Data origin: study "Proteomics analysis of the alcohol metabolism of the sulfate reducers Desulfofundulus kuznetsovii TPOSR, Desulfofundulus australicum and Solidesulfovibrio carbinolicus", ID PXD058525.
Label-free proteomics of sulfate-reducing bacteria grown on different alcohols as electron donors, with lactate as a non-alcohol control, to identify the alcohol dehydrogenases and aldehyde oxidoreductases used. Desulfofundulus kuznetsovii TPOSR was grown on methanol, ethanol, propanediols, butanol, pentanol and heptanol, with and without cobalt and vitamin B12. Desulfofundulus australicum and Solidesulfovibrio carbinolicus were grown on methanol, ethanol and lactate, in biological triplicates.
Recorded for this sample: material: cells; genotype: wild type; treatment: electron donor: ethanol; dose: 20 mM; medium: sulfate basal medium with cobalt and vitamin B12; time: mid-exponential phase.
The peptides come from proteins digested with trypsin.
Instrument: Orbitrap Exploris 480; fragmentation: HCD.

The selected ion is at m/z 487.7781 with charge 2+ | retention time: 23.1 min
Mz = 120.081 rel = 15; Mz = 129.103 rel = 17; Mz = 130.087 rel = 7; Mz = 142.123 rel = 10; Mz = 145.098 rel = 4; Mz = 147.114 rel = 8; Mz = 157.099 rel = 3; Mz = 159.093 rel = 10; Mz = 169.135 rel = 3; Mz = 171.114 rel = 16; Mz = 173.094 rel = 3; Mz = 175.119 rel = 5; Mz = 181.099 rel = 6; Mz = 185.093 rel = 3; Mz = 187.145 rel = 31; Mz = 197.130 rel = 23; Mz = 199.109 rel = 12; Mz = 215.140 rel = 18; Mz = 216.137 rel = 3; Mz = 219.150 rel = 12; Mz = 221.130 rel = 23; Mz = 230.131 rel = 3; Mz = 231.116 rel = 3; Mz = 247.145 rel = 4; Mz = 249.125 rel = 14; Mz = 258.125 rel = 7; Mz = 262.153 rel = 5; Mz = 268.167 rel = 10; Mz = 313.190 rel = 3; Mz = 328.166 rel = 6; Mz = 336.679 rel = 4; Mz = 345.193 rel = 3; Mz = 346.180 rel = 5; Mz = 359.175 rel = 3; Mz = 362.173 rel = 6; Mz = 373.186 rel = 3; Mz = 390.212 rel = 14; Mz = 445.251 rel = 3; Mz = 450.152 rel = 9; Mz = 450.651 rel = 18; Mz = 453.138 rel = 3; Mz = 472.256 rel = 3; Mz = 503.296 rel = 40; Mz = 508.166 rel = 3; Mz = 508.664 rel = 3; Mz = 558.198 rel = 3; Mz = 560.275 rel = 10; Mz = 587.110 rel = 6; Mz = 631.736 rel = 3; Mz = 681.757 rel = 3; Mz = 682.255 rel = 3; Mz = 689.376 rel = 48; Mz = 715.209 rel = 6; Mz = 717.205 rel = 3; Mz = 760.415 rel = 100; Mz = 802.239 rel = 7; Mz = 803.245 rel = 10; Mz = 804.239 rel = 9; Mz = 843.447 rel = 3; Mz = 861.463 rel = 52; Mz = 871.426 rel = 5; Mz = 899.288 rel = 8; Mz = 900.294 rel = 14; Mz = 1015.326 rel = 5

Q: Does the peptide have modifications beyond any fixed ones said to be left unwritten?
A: Nope.

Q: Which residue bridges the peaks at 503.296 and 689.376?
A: Peak-to-peak difference 186.080; matches tryptophan (W), residue mass 186.079.

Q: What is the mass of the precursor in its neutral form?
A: Neutral mass: 973.542 Da; formula: (m/z − 1.00728) × 2.

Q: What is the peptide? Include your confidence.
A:
1. ITAWLQSR | 99%

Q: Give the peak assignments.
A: {"760.415": "y6", "861.463": "y7", "689.376": "y5", "503.296": "y4", "187.145": "a2", "197.130": "b2-18", "215.140": "b2", "390.212": "y3", "268.167": "b3-18", "159.093": "imm(W)", "258.125": "int AW", "175.119": "y1", "262.153": "y2", "336.679": "y5-17(2+)", "145.098": "int TA-28", "359.175": "int TAW", "345.193": "y5(2+)", "230.131": "int AW-28", "843.447": "y7-18", "173.094": "int TA", "472.256": "b4", "373.186": "y3-17"}